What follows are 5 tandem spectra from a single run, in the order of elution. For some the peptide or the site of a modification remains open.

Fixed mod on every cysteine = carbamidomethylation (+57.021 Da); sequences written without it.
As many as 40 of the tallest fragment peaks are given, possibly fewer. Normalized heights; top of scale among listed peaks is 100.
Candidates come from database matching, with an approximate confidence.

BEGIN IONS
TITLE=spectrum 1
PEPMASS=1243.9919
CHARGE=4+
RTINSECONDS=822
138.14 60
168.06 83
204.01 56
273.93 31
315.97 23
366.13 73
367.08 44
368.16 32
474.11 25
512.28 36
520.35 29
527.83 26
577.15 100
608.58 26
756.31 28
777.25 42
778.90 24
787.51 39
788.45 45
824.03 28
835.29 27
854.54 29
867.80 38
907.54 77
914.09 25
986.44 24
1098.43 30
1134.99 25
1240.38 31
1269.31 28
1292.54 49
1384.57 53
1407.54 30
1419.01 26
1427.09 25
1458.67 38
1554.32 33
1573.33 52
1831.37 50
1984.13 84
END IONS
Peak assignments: -
Candidate: unidentified

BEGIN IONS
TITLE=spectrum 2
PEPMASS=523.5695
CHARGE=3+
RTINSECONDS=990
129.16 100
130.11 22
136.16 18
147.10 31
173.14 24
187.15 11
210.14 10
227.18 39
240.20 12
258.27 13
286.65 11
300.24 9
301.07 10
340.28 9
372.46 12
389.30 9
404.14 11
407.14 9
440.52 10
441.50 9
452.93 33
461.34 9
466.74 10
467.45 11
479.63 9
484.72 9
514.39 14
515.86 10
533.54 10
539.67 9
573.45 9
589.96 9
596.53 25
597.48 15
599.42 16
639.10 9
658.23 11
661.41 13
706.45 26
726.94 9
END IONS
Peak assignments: 187.15: b2 | 240.20: b3-H2O | 258.27: b3 | 372.46: b5 | 479.63: b11^2+ | 599.42: y12^2+
Candidate: GEAGGQAEAEGDAPGPR - highly likely, 90%
Modified residues: none
Calculated mass: 1567.6863 Da
Protein's organism: Homo sapiens

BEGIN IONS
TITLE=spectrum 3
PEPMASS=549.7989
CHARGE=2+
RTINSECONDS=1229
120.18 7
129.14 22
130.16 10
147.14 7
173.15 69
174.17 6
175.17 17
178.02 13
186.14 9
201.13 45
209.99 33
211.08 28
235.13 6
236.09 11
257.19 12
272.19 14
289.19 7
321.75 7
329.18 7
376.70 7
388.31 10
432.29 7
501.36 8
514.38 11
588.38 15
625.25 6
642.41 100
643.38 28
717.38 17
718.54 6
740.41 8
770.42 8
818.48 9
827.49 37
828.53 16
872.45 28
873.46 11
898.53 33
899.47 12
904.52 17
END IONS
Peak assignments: 129.14: y1-H2O | 147.14: y1 | 173.15: a2 | 186.14: y2-H2O | 201.13: b2 | 272.19: b3 | 329.18: b4 | 376.70: y7-H2O^2+ | 388.31: a5 | 770.42: y7 | 827.49: y8 | 828.53: y8 M+1 | 898.53: y9 | 899.47: y9 M+1
Candidate: LSAGSVDHKGK - highly likely, 90%
Modified residues: none
Calculated mass: 1097.5829 Da
Protein's organism: Homo sapiens

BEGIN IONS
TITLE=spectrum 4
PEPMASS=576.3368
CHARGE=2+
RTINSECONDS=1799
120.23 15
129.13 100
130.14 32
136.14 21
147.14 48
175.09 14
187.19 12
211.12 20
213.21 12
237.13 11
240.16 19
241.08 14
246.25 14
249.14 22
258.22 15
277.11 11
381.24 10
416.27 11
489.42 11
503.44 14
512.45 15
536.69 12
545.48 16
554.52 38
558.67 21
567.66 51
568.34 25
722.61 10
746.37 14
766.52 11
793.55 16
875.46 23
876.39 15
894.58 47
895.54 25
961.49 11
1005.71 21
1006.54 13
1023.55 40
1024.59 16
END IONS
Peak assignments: -
Candidate: no confident match

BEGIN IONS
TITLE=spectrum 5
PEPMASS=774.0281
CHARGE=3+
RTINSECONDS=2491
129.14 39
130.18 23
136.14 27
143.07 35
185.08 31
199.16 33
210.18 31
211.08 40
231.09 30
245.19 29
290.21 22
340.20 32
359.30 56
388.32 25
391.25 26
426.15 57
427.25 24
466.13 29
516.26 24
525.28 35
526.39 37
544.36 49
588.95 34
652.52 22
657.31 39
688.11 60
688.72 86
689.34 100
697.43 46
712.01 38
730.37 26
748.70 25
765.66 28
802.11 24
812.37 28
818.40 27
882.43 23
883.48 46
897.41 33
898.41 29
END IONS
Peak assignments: 426.15: y4 | 525.28: y5 | 697.43: y7 | 712.01: y15^2+ | 812.37: y8 | 883.48: y9
Candidate: ESLDPVQEPGGQAEADGDVPGPR - highly likely, 90%
Modified residues: none
Calculated mass: 2319.0615 Da
Protein's organism: Homo sapiens

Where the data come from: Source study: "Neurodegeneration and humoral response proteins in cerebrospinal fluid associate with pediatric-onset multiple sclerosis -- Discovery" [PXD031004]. The material is from Homo sapiens. Cleaved with trypsin. Note that the instrument was Orbitrap Fusion. Fragment m/z values are accurate only to about 0.5.